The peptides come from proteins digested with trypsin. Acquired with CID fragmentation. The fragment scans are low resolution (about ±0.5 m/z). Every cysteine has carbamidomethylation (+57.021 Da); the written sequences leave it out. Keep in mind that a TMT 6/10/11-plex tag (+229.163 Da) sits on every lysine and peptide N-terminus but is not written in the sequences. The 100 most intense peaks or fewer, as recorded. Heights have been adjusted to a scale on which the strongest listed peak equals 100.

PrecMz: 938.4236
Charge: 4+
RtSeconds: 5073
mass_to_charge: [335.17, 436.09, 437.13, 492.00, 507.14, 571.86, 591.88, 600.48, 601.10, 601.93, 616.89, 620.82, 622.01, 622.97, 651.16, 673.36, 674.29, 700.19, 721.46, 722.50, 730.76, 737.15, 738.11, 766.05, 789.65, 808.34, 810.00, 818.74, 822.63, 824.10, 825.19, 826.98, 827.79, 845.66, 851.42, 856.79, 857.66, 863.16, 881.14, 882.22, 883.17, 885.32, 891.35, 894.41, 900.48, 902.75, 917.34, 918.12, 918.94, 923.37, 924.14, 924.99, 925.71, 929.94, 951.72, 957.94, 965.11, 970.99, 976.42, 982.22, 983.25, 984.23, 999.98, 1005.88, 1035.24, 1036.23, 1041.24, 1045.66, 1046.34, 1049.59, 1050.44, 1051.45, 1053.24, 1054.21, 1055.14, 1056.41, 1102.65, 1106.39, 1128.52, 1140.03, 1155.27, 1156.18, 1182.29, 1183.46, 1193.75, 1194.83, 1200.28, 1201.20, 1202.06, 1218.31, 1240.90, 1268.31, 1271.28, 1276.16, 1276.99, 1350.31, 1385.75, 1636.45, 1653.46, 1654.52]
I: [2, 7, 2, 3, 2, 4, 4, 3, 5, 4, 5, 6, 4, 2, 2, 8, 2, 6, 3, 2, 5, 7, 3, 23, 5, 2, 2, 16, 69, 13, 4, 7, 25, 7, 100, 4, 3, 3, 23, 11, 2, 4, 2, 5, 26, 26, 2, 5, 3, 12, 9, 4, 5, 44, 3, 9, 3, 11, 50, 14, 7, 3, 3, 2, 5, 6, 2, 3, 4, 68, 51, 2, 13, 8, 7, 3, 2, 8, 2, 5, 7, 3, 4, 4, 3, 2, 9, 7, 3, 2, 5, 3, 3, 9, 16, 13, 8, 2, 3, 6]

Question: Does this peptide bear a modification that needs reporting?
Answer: No, none.

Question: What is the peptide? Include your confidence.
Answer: {"QTFTGHESDINAICFFPNGNAFATGSDDATCR": "99%"}

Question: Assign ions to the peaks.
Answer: y3 436.09 | y3 isotope 437.13 | y4 507.14 | b10^2+ 673.36 | y6 737.15 | y6 isotope 738.11 | b12^2+ 766.05 | y16-NH3^2+ or y16-H2O^2+ 818.74 | b13^2+ 822.63 | y7 824.10 | y7 isotope 825.19 | y16^2+ 827.79 | y8-H2O 863.16 | y8 881.14 | y8 isotope 882.22 | y17^2+ 900.48 | b14^2+ 902.75 | b15^2+ 976.42 | y9 982.22 | y9 isotope 983.25 | y10-H2O 1035.24 | y10-NH3 1036.23 | b16^2+ 1049.59 | y10 1053.24 | y11-H2O 1182.29 | y11 1200.28 | y11 isotope 1201.20 | y12 1271.28 | b21^2+ 1276.16 | y16 1653.46